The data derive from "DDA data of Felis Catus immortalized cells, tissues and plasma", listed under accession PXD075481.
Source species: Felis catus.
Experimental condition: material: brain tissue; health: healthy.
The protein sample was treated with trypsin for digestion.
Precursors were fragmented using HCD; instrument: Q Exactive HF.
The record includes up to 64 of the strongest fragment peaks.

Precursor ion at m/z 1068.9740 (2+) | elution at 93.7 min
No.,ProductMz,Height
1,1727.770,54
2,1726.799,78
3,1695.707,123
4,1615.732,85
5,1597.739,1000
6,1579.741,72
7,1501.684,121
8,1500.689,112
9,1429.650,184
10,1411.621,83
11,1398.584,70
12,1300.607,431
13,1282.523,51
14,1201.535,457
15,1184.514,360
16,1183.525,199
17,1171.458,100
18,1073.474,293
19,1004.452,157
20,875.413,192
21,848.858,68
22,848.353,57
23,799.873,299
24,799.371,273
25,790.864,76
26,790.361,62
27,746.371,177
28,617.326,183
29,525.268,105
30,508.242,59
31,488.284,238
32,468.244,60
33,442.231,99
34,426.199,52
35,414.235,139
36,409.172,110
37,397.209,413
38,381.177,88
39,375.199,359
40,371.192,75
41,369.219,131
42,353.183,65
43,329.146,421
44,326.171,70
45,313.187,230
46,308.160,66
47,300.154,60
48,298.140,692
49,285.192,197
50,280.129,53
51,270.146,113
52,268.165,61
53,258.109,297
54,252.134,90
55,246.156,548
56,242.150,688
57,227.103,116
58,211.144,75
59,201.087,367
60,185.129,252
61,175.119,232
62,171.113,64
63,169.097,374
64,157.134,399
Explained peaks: 175.119 [y1 +R]; 246.156 [y2 +A]; 375.199 [y3 +E]; 488.284 [y4 +I]; 617.326 [y5 +E]; 746.371 [y6 +E]; 875.413 [y7 +E]; 1004.452 [y8 +E]; 1171.458 [y9 +S(ph)]; 1398.584 [y11 +VQ]; 1695.707 [y14 +PAE]; 848.353 [y14(2+)]; 185.129 [b2 +AI]; 242.150 [b3 +G]; 313.187 [b4 +A]; 442.231 [b5 +E]; 1073.474 [y9-H3PO4]; 1201.535 [y10-H3PO4]; 1300.607 [y11-H3PO4]; 1429.650 [y12-H3PO4]; 1500.689 [y13-H3PO4]; 1597.739 [y14-H3PO4]; 799.371 [y14-H3PO4(2+)]; 157.134 [a2]; 285.192 [a4]; 414.235 [a5]; 169.097 [int PA]; 171.113 [int IG]; 201.087 [int AE]; 227.103 [int EP]; 258.109 [int GAE]; 280.129 [int AEP-H2O]; 298.140 [int AEP]; 300.154 [int AEV]; 371.192 [int IGAE]; 397.209 [int PAEV]; 525.268 [int PAEVQ]; 799.873 [y14-H3PO4(2+) iso1]; 848.858 [y14(2+) iso1]; 1501.684 [y13-H3PO4 iso1]
Peptide: AIGAEPAEVQS(ph)EEEEIEAR
Estimated confidence: high
Modified residues: phosphorylation on S11
Calculated mass: 2135.9260 Da
Precursor mass error: +3.5 ppm
Matched intensity: 80%
Backbone bonds with an ion: 14 of 18
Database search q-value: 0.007
Protein match: Microtubule-associated protein (MAP2, A0ABI7YUH5)
Order not shown by the fragments: A1-I2, P6-E8, V9-Q10